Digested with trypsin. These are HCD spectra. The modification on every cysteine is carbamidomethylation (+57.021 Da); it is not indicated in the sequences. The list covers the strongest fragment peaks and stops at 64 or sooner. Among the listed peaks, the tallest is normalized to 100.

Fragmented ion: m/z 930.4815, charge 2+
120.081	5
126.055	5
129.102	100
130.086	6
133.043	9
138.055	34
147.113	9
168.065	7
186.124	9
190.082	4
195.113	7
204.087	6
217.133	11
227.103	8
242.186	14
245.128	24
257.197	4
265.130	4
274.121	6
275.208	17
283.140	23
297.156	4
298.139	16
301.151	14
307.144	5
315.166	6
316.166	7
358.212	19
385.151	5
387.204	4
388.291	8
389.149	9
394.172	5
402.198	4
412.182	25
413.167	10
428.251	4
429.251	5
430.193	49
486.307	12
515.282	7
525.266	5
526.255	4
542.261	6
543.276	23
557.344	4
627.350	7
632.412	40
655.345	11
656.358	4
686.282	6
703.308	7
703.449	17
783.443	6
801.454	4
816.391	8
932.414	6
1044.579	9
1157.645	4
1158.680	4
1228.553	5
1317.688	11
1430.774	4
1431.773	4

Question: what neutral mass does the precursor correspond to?
1858.948 Da. Working: subtract the proton mass 1.00728 from the m/z, then multiply by 2.

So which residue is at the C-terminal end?
The residue is lysine (K).

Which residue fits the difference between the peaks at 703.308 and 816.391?
The two peaks differ by 113.083; this matches leucine or isoleucine (L/I), residue mass 113.084.

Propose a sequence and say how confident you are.
N(deam)GKEICLDPEAPFLKK
Estimated confidence: very high

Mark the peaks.
120.081: immonium F | 129.102: y1-H2O | 130.086: y1-NH3 | 133.043: immonium C(cam) | 147.113: y1 | 186.124: int. GK | 217.133: int. PF-CO | 227.103: int. PE | 242.186: int. LK | 245.128: int. PF | 257.197: y2-H2O | 274.121: int. IC | 275.208: y2 | 283.140: b3-H2O | 297.156: int. GKE-H2O | 298.139: int. PEA | 301.151: b3 | 315.166: int. GKE | 316.166: int. APF | 358.212: int. PFL | 387.204: int. ICL | 388.291: y3 | 389.149: int. CLD | 402.198: a4 | 412.182: b4-H2O | 413.167: b4-NH3 | 428.251: int. GKEI | 429.251: int. APFL | 430.193: b4 | 486.307: int. PFLK | 515.282: a5 | 525.266: b5-H2O | 526.255: b5-NH3 | 542.261: int. PEAPF | 543.276: b5 | 632.412: y5 | 655.345: int. PEAPFL | 686.282: b6-NH3 | 703.308: b6 | 703.449: y6 | 816.391: b7 | 1044.579: y9 | 1228.553: b11 | 1317.688: y11 | 1430.774: y12 | 1431.773: y12 M+1

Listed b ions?
b3, b4, b5, b6, b7 and b11.

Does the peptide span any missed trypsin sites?
2, after K3 and K15.